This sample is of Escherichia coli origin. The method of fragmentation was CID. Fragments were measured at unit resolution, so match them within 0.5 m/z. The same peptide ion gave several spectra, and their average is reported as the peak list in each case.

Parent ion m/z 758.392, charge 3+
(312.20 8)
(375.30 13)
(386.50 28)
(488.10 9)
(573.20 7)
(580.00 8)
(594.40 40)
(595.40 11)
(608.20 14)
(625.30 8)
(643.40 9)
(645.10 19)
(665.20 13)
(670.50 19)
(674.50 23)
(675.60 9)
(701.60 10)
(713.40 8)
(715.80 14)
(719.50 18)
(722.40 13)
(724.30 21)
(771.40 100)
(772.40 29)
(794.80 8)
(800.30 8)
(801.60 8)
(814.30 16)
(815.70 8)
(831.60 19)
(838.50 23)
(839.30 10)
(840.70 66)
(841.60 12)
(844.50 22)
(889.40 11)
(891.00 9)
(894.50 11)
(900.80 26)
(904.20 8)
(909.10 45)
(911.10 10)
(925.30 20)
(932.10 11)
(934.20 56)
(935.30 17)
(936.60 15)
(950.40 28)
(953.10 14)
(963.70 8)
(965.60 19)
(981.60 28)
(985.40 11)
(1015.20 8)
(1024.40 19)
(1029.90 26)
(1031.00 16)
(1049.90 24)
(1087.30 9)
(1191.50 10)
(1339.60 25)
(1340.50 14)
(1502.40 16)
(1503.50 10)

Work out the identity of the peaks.
m/z 375.30: y3 +AER
m/z 488.10: y4 +L
m/z 771.40: y6 +PW
m/z 934.20: y7 +Y
m/z 625.30: y10^2 +GEE
m/z 840.70: y14^2
m/z 953.10: y16^2 +PQ
m/z 981.60: y17^2 +G
m/z 312.20: b3 +IVV
m/z 594.40: b6 +GPQ
m/z 838.50: b8 +PF
m/z 925.30: b9 +S
m/z 1024.40: b10 +V
m/z 1339.60: b13 +GEE
m/z 670.50: b13^2
m/z 800.30: b15^2 +YP
m/z 950.40: b17^2 +WL
m/z 985.40: b18^2 +A
m/z 1049.90: b19^2 +E
m/z 595.40: b6 13C
m/z 772.40: y6 13C
m/z 935.30: y7 13C
m/z 1340.50: b13 13C

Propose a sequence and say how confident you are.
IVVGPQPFSVGEEYPWLAER [0.99]

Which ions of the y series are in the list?
y3, y4, y6, y7, y10, y14, y16 and y17.

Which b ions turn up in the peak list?
b3, b6, b8, b9, b10, b13, b15, b17, b18 and b19.